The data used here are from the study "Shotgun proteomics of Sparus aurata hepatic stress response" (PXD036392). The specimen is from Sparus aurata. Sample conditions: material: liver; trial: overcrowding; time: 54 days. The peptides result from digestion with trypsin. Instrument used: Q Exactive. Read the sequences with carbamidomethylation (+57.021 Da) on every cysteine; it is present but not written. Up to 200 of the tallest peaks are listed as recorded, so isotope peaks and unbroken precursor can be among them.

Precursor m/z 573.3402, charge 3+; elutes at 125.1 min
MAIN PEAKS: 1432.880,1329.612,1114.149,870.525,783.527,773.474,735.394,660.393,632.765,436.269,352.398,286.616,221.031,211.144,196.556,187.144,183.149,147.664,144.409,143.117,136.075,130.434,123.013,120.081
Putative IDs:
1. WVHQALIPIVTALEK	90%
Chemical formula: C82H132N20O20; Monoisotopic mass: 1716.9927 Da; Bonds covered: 5 of 14
Peaks accounted for:
y6: 660.393
b6: 735.394
y7: 773.474
y8: 870.525
y13: 1432.880